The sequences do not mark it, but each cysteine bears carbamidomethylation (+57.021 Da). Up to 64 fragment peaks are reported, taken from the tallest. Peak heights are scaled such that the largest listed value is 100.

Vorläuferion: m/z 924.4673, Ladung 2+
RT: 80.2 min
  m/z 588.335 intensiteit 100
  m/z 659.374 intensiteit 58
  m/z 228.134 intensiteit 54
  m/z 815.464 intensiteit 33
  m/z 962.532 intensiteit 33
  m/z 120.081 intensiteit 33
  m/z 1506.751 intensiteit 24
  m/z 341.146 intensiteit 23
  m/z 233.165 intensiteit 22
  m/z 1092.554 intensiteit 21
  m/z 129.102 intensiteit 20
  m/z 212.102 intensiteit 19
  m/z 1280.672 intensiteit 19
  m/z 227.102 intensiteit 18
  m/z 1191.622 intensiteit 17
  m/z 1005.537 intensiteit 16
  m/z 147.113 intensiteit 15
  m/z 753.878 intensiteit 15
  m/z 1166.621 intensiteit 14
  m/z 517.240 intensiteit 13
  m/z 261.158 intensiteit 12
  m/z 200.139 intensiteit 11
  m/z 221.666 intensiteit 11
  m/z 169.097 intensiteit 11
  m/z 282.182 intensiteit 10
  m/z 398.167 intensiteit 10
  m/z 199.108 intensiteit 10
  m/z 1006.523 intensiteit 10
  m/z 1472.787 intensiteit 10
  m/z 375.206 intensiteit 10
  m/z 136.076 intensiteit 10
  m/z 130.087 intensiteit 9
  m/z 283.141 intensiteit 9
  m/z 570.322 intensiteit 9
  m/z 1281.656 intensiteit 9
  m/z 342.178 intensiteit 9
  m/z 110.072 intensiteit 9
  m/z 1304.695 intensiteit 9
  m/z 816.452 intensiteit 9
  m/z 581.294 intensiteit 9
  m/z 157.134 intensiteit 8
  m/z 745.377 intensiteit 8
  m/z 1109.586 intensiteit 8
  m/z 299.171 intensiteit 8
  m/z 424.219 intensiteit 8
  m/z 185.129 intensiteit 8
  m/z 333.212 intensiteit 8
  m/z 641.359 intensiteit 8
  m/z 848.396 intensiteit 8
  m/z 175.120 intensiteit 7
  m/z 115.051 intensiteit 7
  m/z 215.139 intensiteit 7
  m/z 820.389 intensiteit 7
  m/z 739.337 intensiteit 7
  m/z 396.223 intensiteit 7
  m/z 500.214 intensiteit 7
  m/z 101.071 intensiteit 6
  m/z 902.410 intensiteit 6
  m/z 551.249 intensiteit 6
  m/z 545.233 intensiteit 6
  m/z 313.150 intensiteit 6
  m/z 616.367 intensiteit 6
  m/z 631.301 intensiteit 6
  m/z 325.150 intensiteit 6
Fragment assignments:
  115.051 b1
  120.081 immonium F
  129.102 y1-18
  130.087 y1-17
  147.113 y1
  169.097 int(AP)
  199.108 int(PE-28)
  200.139 a2
  212.102 int(NP)
  227.102 int(PE)
  228.134 b2
  325.150 b3-17
  333.212 y3
  341.146 int(NPE)
  342.178 b3
  398.167 int(PENG)
  545.233 int(PENGF)
  551.249 b5-17
  570.322 y6-18
  588.335 y6
  641.359 y7-18
  659.374 y7
  739.337 b7
  745.377 y15-17^2
  753.878 y15^2
  815.464 y9
  962.532 y10
  1166.621 y12
  1280.672 y13
  1506.751 y15
Proposed sequence: [+43.0058]-AINPENGFFGVAPGTSVK
ID confidence: near certain
Mods: carbamylation on the N-terminus
Molecular formula: C83H126N22O26
Mass error: -0.7 ppm
Cleavages seen: 12 of 17
Protein match: Phosphoenolpyruvate carboxykinase, cytosolic [GTP] (PCK1, P35558)
Location: 325-342
Taxon: Homo sapiens
Residues whose order the peaks leave open: P4-E5, G10-V11, P13-T15, S16-V17

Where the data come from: The sample comes from Homo sapiens. The sample: material: liver tissue; method: LC-MS/MS, Q Exactive HF. The proteins were cleaved with trypsin. Fragmentation was carried out by HCD.